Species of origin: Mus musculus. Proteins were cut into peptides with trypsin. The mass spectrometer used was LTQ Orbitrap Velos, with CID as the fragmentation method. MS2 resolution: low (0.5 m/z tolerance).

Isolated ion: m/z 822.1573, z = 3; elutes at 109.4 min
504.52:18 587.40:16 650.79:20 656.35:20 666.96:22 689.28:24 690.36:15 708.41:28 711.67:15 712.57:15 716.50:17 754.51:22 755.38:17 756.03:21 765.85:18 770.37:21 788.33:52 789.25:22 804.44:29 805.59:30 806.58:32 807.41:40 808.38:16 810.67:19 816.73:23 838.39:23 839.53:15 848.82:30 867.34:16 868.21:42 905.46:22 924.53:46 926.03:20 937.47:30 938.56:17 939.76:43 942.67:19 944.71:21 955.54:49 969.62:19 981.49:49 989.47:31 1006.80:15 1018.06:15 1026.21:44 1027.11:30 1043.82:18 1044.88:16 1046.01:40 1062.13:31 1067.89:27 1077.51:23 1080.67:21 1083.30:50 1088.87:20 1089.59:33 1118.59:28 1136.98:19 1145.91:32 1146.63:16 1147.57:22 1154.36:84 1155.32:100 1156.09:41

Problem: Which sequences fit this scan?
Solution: (+229.16)-ALNQLSVPLGQLREEVLSLR
Match confidence: very high, 99%

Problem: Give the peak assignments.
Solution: 587.40: y_5, 716.50: y_6, 848.82: y_15++, 1026.21: y_18++, 656.35: b_4, 955.54: b_7, 810.67: b_13++, 939.76: b_15++, 989.47: b_16++, 1046.01: b_17++, 1089.59: b_18++, 1145.91: b_19++